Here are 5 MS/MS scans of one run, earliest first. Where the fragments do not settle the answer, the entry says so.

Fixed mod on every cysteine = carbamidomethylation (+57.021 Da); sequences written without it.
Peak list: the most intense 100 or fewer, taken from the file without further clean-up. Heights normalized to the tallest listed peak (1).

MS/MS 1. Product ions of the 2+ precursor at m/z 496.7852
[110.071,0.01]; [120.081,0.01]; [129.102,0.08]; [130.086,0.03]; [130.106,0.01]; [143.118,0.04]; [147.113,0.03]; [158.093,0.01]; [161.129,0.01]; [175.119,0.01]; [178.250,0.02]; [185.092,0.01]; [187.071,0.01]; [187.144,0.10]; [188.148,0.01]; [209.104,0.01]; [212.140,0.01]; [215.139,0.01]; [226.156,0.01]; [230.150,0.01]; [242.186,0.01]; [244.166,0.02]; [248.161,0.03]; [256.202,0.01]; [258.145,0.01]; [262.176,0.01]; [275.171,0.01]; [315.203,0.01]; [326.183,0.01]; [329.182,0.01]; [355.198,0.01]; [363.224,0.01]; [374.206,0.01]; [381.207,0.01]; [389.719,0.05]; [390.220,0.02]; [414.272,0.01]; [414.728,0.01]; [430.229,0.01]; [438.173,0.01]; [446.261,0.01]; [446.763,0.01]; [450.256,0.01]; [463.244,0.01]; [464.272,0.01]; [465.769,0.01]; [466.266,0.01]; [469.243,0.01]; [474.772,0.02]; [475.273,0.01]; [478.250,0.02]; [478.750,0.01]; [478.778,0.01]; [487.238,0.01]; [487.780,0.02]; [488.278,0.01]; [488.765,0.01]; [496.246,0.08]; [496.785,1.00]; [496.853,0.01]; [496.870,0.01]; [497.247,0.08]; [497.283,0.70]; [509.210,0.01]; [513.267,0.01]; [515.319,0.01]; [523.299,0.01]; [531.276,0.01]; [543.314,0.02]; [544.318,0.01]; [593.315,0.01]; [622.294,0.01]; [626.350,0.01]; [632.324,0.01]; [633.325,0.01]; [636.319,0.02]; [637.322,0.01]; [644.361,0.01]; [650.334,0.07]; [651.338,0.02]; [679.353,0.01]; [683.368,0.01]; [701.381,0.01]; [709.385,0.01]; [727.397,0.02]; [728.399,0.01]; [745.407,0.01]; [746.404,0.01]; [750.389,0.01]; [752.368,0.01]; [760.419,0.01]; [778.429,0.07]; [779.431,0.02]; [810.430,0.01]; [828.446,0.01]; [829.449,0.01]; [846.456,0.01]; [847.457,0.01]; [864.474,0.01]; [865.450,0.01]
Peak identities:
147.11 → y1
248.16 → y2
450.26 → y4
593.32 → y5
650.33 → y6
778.43 → y7
389.72 → y7++
446.26 → y8++
215.14 → b2
543.31 → b5
644.36 → b6
745.41 → b7
846.46 → b8
129.10 → y1-H2O
130.09 → y1-NH3
230.15 → y2-H2O
632.32 → y6-H2O
760.42 → y7-H2O
381.21 → y7-NH3++
626.35 → b6-H2O
727.40 → b7-H2O
828.45 → b8-H2O
414.73 → b8-H2O++
187.14 → a2
515.32 → a5
487.78 → prec-H2O++
496.79 → prec++
242.19 → int(LK)
329.18 → int(KGE[+14.0157])
430.23 → int(KGE[+14.0157]T)
130.11 → y1-H2O isotope
188.15 → a2 isotope
390.22 → y7++ isotope
446.76 → y8++ isotope
488.28 → prec-H2O++ isotope
544.32 → b5 isotope
651.34 → y6 isotope
728.40 → b7-H2O isotope
746.40 → b7 isotope
779.43 → y7 isotope
829.45 → b8-H2O isotope
847.46 → b8 isotope
Best candidate: TLKGE[+14.0157]TTTK - 85% or TLK[+14.0157]GETTTK - 5%
Mods: methylation on E5; Backbone bonds with an ion: 8 of 8; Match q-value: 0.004

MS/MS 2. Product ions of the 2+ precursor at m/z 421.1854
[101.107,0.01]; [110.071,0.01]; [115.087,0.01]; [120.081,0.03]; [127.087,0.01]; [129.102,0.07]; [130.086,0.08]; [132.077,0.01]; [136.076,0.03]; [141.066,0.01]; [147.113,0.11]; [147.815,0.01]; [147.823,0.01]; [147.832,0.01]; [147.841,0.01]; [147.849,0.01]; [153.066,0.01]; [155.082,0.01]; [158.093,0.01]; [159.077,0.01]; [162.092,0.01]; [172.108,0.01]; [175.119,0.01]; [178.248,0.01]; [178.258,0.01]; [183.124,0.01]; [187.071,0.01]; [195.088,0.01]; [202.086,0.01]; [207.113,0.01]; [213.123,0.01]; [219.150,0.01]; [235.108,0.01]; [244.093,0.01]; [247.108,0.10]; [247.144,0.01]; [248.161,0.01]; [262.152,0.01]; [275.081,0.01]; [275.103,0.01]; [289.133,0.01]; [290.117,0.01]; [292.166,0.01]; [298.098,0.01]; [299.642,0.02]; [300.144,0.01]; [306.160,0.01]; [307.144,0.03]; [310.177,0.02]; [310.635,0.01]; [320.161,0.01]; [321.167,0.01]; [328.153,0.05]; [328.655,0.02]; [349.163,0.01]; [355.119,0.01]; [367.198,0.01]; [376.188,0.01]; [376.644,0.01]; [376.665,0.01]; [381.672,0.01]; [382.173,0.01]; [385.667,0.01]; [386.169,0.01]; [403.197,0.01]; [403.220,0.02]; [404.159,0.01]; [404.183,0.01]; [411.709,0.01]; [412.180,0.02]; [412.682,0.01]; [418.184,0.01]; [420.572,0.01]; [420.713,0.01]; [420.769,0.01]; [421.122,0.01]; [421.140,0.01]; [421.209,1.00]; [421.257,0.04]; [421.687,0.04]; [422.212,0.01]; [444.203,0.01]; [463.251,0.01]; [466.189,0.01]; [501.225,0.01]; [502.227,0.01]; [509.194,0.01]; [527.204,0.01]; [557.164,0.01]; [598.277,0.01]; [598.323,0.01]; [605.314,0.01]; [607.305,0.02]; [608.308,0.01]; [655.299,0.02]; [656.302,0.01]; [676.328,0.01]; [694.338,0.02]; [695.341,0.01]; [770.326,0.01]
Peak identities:
147.11 → y1
307.14 → y2
444.20 → y3
501.23 → y4
598.28 → y5
299.64 → y5++
655.30 → y6
328.15 → y6++
770.33 → y7
385.67 → y7++
187.07 → b2
244.09 → b3
129.10 → y1-H2O
130.09 → y1-NH3
289.13 → y2-H2O
290.12 → y2-NH3
376.67 → y7-H2O++
159.08 → a2
412.18 → prec-H2O++
127.09 → int(GP-CO)
155.08 → int(GP)
195.09 → int(GH)
298.10 → int(HC)
349.16 → int(GPGH)
355.12 → int(GHC)
101.11 → K immonium
110.07 → H immonium
300.14 → y5++ isotope
328.66 → y6++ isotope
386.17 → y7++ isotope
412.68 → prec-H2O++ isotope
502.23 → y4 isotope
656.30 → y6 isotope
Best candidate: ADGPGHCK - 99%
Mods: only the fixed ones; Backbone bonds with an ion: 7 of 7; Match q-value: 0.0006

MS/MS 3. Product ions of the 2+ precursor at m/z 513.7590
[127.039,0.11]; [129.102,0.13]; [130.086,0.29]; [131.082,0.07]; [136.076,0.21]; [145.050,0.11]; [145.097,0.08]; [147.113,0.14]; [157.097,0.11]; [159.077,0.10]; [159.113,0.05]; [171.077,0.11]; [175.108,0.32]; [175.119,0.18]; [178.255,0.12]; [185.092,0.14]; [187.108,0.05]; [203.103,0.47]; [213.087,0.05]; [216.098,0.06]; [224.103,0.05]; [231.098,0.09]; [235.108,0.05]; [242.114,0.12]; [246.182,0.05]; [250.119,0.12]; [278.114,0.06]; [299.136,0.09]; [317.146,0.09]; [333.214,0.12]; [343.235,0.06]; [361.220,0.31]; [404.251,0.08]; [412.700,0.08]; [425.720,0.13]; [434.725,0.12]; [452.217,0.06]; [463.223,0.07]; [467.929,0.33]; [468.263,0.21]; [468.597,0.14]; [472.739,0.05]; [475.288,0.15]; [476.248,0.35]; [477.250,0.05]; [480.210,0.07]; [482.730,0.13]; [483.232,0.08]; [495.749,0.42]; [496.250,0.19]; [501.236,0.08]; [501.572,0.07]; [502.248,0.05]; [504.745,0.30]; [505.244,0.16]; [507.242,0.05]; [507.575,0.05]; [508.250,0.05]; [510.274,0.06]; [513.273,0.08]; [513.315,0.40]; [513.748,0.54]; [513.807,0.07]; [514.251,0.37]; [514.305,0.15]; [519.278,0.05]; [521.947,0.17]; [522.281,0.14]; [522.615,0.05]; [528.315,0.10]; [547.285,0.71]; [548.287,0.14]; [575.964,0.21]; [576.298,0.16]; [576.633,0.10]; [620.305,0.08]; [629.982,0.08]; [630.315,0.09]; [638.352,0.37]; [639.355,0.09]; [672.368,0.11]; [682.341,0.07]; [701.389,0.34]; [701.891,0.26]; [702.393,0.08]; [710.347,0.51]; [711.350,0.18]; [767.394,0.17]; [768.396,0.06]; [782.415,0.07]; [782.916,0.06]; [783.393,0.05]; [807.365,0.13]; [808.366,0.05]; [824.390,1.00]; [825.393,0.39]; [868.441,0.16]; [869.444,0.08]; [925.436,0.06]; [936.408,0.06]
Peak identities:
147.11 → y1
246.18 → y2
333.21 → y3
404.25 → y4
475.29 → y5
638.35 → y6
767.39 → y7
868.44 → y8
434.73 → y8++
159.08 → b2
129.10 → y1-H2O
130.09 → y1-NH3
425.72 → y8-H2O++
476.25 → y9-H2O++
242.11 → b3-H2O
131.08 → a2
136.08 → Y immonium
639.36 → y6 isotope
768.40 → y7 isotope
869.44 → y8 isotope
Best candidate: GTTEYAASVK - 99%
Mods: none; Backbone bonds with an ion: 8 of 9; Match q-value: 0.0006

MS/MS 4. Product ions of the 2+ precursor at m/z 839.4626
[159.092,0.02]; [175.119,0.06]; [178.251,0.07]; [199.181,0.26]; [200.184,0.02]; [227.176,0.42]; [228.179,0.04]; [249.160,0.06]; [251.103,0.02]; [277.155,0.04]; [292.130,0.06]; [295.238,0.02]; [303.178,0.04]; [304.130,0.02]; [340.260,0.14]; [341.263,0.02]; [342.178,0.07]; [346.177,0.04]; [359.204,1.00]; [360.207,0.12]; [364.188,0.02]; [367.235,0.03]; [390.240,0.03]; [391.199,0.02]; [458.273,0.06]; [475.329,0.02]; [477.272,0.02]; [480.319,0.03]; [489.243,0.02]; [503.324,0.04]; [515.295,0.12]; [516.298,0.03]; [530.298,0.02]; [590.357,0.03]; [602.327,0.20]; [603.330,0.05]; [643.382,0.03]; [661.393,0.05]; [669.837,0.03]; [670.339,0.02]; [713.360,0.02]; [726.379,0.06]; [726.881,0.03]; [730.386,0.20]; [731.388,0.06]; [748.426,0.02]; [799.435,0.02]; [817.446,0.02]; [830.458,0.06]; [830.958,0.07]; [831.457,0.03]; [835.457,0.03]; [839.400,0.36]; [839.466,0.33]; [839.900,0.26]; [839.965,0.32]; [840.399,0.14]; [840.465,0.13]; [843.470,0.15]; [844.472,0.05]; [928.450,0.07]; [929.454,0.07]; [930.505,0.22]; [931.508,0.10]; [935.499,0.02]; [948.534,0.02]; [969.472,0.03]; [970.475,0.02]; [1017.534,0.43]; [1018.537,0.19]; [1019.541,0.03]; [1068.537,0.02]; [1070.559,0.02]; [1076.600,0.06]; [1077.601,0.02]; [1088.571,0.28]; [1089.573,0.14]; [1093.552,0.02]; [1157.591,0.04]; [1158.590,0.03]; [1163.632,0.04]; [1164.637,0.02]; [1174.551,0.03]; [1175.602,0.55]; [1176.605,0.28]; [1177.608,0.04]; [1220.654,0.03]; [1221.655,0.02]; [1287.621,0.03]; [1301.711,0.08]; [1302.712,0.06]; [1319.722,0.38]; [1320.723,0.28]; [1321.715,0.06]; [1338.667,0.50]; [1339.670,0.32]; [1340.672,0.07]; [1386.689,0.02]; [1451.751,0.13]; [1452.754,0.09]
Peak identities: -
Best candidate: unassigned

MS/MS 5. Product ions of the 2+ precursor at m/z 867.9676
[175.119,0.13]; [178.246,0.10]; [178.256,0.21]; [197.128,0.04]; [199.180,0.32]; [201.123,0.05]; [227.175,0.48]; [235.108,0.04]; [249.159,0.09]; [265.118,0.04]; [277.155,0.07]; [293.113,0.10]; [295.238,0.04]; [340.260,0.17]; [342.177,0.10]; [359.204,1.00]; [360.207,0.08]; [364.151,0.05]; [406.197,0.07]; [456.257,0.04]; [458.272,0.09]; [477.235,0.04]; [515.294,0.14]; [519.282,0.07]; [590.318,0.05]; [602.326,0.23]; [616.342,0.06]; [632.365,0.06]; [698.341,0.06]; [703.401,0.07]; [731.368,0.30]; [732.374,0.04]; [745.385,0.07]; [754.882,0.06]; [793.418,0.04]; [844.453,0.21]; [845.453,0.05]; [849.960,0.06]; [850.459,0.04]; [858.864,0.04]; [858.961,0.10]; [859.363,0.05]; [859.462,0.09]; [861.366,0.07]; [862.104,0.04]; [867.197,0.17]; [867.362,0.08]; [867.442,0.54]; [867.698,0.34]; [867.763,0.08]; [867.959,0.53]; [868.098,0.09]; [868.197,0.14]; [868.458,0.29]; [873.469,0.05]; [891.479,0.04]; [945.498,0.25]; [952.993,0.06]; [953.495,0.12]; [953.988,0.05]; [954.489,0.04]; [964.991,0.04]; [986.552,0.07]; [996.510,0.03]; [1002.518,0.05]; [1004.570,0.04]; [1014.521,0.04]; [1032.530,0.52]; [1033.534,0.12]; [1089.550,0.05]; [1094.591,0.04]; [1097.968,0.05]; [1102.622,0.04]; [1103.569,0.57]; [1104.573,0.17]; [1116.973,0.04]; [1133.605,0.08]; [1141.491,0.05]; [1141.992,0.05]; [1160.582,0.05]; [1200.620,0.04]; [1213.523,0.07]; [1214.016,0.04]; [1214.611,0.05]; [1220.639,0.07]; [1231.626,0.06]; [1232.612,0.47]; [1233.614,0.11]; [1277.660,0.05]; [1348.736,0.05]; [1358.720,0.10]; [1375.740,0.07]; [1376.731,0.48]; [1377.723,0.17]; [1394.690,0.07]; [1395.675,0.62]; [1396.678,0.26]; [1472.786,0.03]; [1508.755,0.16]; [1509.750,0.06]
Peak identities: -
Best candidate: none found

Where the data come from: Species: Homo sapiens. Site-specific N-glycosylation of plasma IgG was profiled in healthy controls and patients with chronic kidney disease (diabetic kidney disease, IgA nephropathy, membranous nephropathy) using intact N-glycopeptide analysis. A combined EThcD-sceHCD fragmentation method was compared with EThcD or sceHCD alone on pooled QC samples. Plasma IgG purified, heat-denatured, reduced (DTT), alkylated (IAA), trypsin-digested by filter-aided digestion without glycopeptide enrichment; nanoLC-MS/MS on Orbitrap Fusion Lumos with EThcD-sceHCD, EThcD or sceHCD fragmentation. Recorded for this sample: material: blood plasma IgG; clinical group: healthy control. Protein cleavage by trypsin. Acquired on Orbitrap Fusion Lumos with HCD.